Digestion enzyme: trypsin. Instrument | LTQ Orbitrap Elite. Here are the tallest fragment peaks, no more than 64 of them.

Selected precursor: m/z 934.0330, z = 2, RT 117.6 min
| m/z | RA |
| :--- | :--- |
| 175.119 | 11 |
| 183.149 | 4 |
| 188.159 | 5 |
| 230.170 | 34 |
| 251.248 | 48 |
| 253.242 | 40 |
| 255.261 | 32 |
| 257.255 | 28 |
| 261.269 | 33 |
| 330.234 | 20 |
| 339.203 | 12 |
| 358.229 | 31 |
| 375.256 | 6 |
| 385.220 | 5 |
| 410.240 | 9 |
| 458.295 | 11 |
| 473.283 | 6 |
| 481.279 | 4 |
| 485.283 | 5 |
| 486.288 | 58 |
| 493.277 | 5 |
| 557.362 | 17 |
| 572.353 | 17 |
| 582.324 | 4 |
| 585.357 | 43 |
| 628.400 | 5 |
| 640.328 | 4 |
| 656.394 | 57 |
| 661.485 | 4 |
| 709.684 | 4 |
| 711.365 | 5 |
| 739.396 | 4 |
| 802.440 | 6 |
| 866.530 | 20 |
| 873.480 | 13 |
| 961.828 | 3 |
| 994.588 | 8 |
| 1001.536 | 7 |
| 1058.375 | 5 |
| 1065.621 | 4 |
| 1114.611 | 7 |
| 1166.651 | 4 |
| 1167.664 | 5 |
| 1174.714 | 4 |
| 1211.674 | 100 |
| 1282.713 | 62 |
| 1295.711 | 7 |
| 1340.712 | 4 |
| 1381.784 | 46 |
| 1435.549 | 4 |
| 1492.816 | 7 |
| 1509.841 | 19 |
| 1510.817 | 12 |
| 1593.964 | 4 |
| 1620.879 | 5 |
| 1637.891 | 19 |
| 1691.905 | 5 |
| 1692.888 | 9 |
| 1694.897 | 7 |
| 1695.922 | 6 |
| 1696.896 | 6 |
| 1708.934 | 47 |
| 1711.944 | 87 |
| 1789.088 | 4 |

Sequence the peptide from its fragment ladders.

Converting the precursor at m/z 934.0330 (2+) to neutral mass gives 1866.051 Da.

For the y series, read from the C-terminus and start from water plus a proton (19.018):
y1 175.119: +156.101 = R
y? 473.283: +298.164 = a gap (residues unknown)
y? 572.353: +99.070 = V
y? 802.440: +230.087 = possibly E + T (order not shown)
y? 873.480: +71.040 = A
y? 1001.536: +128.056 = Q
y? 1114.611: +113.075 = L/I
y? 1211.674: +97.063 = P
y? 1282.713: +71.039 = A
y? 1381.784: +99.071 = V
y? 1509.841: +128.057 = Q
Last y ion to whole peptide (MH+): 357.22 = Q with the terminal +229.16

We read the b series from the N-terminus, starting from a proton (1.007):
b1 358.229: +357.222 = Q with the terminal +229.16
b2 486.288: +128.059 = Q
b3 585.357: +99.069 = V
b4 656.394: +71.037 = A
b6 866.530: +210.136 = possibly L/I + P (order not shown)
b7 994.588: +128.058 = Q
b8 1065.621: +71.033 = A
b10 1295.711: +230.090 = possibly E + T, or M + V (order not shown)

Result: [+229.1629]-QQVAPLQA[230.090 Da]V[298.164 Da]R, incomplete where a mass is shown. Read L as L or I.

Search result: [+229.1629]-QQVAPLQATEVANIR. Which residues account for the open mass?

The gap of 230.090 is TE, calculated 230.090.
The gap of 298.164 is ANI, calculated 298.164.
The whole peptide comes to 1866.053 Da, against 1866.051 measured.

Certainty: 99%
Peak annotations: y11 (1211.674), y12 (1282.713), b2 (486.288), b4 (656.394), y13 (1381.784), b3 (585.357), cleaved tag (230.170), b1 (358.229), b6 (866.530), a1 (330.234), y14 (1509.841), y5 (572.353), a3 (557.362), y8 (873.480), int(PLQ) (339.203), y1 (175.119), a2 (458.295), int(APLQ) (410.240), b7 (994.588), y10 (1114.611), b10 (1295.711), y14-NH3 (1492.816), y9 (1001.536), y7 (802.440), y4 (473.283), a4 (628.400), y3-NH3 (385.220), int(PLQATE) (640.328), b8 (1065.621)